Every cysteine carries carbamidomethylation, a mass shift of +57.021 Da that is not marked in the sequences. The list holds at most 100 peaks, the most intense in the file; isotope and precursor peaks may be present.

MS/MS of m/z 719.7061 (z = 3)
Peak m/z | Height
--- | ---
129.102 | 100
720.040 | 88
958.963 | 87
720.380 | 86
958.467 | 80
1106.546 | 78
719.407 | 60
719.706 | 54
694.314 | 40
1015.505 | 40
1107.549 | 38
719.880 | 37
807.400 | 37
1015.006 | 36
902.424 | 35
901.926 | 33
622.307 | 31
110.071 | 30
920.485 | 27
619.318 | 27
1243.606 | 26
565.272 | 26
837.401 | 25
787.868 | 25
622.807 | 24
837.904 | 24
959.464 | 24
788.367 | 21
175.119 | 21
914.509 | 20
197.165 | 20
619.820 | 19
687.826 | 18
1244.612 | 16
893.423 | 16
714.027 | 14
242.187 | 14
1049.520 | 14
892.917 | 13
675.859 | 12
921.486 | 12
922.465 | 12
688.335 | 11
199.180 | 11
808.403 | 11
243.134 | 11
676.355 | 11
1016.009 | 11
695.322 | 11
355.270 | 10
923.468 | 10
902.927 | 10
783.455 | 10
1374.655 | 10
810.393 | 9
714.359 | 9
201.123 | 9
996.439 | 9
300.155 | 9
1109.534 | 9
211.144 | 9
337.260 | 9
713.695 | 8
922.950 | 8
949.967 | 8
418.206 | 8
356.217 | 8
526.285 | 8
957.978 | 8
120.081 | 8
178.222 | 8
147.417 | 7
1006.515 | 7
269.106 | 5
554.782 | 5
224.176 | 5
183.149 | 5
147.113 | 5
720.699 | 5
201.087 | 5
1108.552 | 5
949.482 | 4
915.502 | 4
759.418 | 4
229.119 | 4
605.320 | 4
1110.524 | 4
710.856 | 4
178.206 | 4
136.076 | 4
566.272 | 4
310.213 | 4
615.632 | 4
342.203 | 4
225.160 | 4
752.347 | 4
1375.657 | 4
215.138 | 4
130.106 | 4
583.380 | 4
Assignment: KLIEVAEMHGELIEFNER [0.99]
Calculated monoisotopic mass: 2156.0936 Da
Error: +1.3 ppm
Bond coverage: 16 of 17
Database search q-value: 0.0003
Order taken from the database: N16-E17
Assignments:
m/z 720.040: precursor+++ isotope
m/z 958.963: y16++ isotope
m/z 720.380: precursor+++ 2nd isotope
m/z 958.467: y16++
m/z 1106.546: y9
m/z 719.706: precursor+++
m/z 694.314: y5
m/z 1015.505: y17++ isotope
m/z 1107.549: y9 isotope
m/z 807.400: y6
m/z 1015.006: y17++
m/z 902.424: y15++ isotope
m/z 901.926: y15++
m/z 622.307: y10++
m/z 110.071: H immonium
m/z 920.485: y7
m/z 619.318: b11++
m/z 1243.606: y10
m/z 565.272: y4
m/z 837.401: y14++
m/z 787.868: y13++
m/z 622.807: y10++ isotope
m/z 837.904: y14++ isotope
m/z 959.464: y16++ 2nd isotope
m/z 788.367: y13++ isotope
m/z 175.119: y1
m/z 914.509: b8
m/z 619.820: b11++ isotope
m/z 687.826: y11++
m/z 1244.612: y10 isotope
m/z 893.423: y15-H2O++ isotope
m/z 714.027: precursor-NH3+++
m/z 242.187: b2
m/z 1049.520: y8
m/z 892.917: y15-H2O++
m/z 675.859: b12++
m/z 921.486: y7 isotope
m/z 688.335: y11++ isotope
m/z 808.403: y6 isotope
m/z 243.134: internal-IE
m/z 676.355: b12++ isotope
m/z 1016.009: y17++ 2nd isotope
m/z 695.322: y5 isotope
m/z 355.270: b3
m/z 902.927: y15++ 2nd isotope
m/z 783.455: b7
m/z 1374.655: y11
m/z 714.359: precursor-NH3+++ isotope
m/z 201.123: internal-EV-CO
m/z 300.155: internal-EVA
m/z 337.260: b3-H2O
m/z 713.695: precursor-H2O+++
m/z 418.206: y3
m/z 356.217: internal-LIE
m/z 526.285: b9++
m/z 120.081: F immonium
m/z 269.106: internal-MH
m/z 224.176: b2-H2O
m/z 201.087: internal-AE
m/z 1108.552: y9 2nd isotope
m/z 915.502: b8 isotope
m/z 229.119: internal-EV
m/z 566.272: y4 isotope
m/z 342.203: internal-IEV
m/z 225.160: b2-NH3
m/z 752.347: y12++
m/z 1375.657: y11 isotope
m/z 215.138: internal-IE-CO
m/z 583.380: b5

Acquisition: Sample details: run type: standard; material: synthetic tryptic peptide pool. For these measurements the instrument was Orbitrap Fusion ETD and fragmentation was done by HCD. No biological sample was used; the peptides were synthesised.